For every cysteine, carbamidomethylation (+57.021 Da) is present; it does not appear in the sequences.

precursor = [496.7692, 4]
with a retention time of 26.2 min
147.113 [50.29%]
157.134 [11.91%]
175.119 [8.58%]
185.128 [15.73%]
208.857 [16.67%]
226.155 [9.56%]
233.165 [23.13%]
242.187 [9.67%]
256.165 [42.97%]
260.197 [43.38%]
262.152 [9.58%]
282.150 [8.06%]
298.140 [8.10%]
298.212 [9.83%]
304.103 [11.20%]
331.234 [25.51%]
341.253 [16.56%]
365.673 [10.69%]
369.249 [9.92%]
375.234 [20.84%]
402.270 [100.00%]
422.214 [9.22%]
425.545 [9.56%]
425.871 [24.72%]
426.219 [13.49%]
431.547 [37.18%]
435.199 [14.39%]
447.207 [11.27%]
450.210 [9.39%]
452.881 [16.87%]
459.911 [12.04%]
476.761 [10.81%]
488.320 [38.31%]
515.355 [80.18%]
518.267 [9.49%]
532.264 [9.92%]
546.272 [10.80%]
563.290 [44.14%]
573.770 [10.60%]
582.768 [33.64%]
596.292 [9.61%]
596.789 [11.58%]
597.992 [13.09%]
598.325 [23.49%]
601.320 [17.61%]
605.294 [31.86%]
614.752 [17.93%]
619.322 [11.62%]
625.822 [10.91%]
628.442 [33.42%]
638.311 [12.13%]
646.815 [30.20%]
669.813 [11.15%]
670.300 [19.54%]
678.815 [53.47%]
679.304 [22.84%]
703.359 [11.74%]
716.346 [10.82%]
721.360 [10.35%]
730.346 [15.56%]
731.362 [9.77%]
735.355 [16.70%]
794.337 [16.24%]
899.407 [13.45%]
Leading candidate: KPAEHPKYEEM(+15.99)IIAAIK
Confidence in the match: high
Monoisotopic mass: 1983.0499 Da
Bond coverage: 10 of 16
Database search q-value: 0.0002
Measured neutral mass: 1983.048 Da
Assignments:
m/z 147.113: y1
m/z 157.134: internal-IA-CO
m/z 185.128: internal-IA
m/z 226.155: b2
m/z 242.187: y2-H2O
m/z 256.165: internal-IAA
m/z 260.197: y2
m/z 282.150: b5++
m/z 298.140: internal-PAE
m/z 298.212: internal-IIA
m/z 331.234: y3
m/z 369.249: internal-IIAA
m/z 402.270: y4
m/z 435.199: internal-PAEH
m/z 452.881: b11+++
m/z 515.355: y5
m/z 532.264: b9-NH3++
m/z 546.272: b5-NH3
m/z 563.290: b5
m/z 596.292: b10-H2O++
m/z 596.789: b10-NH3++
m/z 605.294: b10++
m/z 619.322: y16+++
m/z 628.442: y6
m/z 669.813: b11-H2O++
m/z 670.300: b11-NH3++
m/z 678.815: b11++
m/z 735.355: b12++
m/z 794.337: internal-PKYEEM(+15.99)

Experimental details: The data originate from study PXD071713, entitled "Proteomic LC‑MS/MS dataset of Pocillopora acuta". Sample from Pocillopora acuta. Experimental condition: material: whole larvae (pool of 10); time: stage 4 settler. Protein digestion was performed with trypsin. Measured on Q Exactive HF (HCD).